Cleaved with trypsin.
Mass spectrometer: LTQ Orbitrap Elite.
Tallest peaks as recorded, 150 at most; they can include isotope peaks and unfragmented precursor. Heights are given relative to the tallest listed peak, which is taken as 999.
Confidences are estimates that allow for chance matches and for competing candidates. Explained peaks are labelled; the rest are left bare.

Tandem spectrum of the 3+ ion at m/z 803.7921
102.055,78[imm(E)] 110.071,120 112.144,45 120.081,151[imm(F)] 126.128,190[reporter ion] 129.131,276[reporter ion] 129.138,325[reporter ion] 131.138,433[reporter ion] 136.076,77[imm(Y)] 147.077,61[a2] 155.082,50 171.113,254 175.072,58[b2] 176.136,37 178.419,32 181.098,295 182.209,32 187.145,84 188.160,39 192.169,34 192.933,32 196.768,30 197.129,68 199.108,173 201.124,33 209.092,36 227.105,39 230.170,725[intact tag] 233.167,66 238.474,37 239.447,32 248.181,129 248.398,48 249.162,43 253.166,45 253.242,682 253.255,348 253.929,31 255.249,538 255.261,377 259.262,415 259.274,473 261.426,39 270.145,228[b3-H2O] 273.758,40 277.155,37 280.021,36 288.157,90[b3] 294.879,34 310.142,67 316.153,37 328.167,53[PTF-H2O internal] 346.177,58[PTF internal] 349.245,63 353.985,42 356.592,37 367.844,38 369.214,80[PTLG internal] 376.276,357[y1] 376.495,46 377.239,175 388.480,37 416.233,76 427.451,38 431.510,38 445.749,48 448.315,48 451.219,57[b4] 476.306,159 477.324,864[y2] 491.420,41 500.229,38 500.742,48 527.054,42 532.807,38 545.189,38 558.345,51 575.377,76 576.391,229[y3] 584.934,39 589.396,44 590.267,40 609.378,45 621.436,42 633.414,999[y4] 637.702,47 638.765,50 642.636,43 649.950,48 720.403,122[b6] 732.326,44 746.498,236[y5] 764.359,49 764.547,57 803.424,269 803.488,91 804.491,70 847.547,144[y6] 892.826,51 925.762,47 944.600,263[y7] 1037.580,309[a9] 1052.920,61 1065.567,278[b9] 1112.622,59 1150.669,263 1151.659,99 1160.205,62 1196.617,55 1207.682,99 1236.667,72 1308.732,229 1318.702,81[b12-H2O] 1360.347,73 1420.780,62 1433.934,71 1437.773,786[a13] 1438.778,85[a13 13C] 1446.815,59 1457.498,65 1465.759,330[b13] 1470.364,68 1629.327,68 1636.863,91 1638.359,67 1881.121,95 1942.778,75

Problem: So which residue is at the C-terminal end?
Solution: That is lysine (K).

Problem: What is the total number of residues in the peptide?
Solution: It has 20 residues.

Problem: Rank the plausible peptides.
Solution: SSLYLRPTFIGTEPTLGVTK(tmt)
Match confidence: secure, 99%

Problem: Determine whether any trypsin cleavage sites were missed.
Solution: There are none.

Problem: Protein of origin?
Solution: Branched-chain-amino-acid aminotransferase (MGAL_10B058119, A0A8B6BGF5), residues 165 to 184; number of other genes with the same peptide: 1.

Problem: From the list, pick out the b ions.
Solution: b2, b3, b4, b6, b9 and b13.